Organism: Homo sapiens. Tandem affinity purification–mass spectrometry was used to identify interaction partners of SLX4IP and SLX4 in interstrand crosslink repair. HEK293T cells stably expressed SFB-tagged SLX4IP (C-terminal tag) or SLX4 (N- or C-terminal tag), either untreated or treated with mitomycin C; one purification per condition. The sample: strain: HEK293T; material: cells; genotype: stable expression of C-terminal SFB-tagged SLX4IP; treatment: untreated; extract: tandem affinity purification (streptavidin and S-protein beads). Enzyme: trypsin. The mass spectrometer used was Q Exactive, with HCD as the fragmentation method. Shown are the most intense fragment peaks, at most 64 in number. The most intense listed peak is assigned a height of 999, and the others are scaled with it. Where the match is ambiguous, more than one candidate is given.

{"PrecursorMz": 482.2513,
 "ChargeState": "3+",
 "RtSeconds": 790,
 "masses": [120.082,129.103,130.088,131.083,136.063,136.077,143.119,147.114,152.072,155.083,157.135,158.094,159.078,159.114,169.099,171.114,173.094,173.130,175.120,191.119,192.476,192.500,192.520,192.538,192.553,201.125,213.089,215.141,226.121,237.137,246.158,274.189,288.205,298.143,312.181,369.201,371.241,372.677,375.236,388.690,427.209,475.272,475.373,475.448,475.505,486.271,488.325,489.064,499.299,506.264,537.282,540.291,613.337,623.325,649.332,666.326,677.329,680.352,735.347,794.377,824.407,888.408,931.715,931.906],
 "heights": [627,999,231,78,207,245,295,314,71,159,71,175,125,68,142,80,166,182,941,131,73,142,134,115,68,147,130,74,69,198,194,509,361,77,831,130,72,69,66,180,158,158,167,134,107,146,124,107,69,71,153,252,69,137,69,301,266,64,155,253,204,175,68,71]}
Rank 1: KLESVGSGM[+15.9949]LDHR (confident, 99%)
Molecular formula: C59H101N19O21S; Explained intensity: 23%; Backbone bonds with an ion: 6 of 12; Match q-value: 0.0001; Observed mass: 1443.732 Da
Assignments:
- 175.120: y1
- 312.181: y2
- 540.291: y4
- 824.407: y8-CH4SO
- 888.408: y8
- 158.094: y1-NH3
- 427.209: y3
- 372.677: y6²⁺
- 680.352: y6-CH4SO